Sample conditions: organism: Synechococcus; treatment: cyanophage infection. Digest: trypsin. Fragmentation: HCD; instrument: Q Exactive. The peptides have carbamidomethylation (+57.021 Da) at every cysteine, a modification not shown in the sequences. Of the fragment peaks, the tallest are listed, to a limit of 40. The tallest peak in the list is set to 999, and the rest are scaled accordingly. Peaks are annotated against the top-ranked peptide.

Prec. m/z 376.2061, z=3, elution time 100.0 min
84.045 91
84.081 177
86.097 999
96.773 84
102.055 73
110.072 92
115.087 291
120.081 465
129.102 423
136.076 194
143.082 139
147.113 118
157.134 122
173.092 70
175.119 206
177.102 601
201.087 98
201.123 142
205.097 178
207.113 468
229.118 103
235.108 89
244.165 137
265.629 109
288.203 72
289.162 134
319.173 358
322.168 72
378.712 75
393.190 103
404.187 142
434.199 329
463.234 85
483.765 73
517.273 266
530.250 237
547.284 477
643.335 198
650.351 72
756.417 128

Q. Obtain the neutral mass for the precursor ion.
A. Taking the proton mass 1.00728 off the m/z and then multiplying by 3 gives 1125.596 Da.

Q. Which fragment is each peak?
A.
m/z 175.12: y(1) +R
m/z 393.19: y(3) +SM
m/z 530.25: y(4) +H
m/z 265.63: y(4)²⁺
m/z 643.34: y(5) +L
m/z 322.17: y(5)²⁺
m/z 756.42: y(6) +I
m/z 378.71: y(6)²⁺
m/z 143.08: b(2) +AA
m/z 483.77: y(8)-H2O²⁺
m/z 115.09: a(2)
m/z 84.05: E-H2O immonium
m/z 86.10: L/I immonium
m/z 102.06: E immonium
m/z 110.07: H immonium

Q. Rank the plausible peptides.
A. AAEVILHSMR
Assignment confidence: 99%
Other contenders: -

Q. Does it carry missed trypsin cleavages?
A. Zero missed sites.

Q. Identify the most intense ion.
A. The peak at m/z 86.097 belongs to L/I immonium, i.e. the immonium ion of leucine or isoleucine.

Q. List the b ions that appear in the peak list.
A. b2.

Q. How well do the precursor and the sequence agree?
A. The calculated value is m/z 376.2061, and the resulting error is 0.0 ppm.